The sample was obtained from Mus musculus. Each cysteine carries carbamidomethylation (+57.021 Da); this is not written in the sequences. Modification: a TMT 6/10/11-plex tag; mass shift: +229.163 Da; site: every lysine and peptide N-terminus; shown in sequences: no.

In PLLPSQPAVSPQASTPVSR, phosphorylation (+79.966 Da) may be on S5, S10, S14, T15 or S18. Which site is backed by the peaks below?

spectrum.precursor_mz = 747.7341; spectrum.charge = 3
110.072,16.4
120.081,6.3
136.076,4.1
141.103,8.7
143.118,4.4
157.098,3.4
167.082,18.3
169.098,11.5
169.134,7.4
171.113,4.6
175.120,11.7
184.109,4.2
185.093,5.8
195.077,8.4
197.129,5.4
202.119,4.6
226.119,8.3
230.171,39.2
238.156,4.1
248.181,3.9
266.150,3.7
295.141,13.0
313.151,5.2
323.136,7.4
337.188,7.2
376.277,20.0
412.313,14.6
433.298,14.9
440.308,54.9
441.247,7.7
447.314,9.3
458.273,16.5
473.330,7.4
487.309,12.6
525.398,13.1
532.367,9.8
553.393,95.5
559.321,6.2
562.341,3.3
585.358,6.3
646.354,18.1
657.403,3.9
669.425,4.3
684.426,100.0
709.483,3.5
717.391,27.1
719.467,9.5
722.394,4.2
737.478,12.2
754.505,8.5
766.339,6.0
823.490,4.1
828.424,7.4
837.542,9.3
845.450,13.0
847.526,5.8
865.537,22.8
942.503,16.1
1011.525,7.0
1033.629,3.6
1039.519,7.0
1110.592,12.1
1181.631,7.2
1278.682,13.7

Localized to S10: PLLPSQPAVS[+79.9663]PQASTPVSR. Placement on S10 fits y6 at 646.354, y7 at 717.391 and y9 at 942.503; placement on S14 does not. There is a fit between b5 at 737.478, b6 at 865.537 and b8 at 1033.629 and S10, and none between b5 at 737.478, b6 at 865.537 and b8 at 1033.629 and S5. y6 at 646.354, y7 at 717.391 and y9 at 942.503 will fit S10 but will not fit T15.

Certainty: 0.99
Identified fragments:
175.120: y1
458.273: y4
559.321: y5
646.354: y6
717.391: y7
845.450: y8
942.503: y9
440.308: b2
553.393: b3
737.478: b5
865.537: b6
1033.629: b8
441.247: y4-17
828.424: y8-17
1011.525: y10-98
1110.592: y11-98
1181.631: y12-98
1278.682: y13-98
719.467: b5-18
847.526: b6-18
412.313: a2
525.398: a3
709.483: a5
837.542: a6
141.103: internal PA-28
143.118: internal AV-28
157.098: internal PS-28
167.082: internal PS-18
169.098: internal PA
169.134: internal PV-28
171.113: internal AV
185.093: internal PS
197.129: internal PV
226.119: internal QP
295.141: internal PSQ-18
313.151: internal PSQ
230.171: tag ion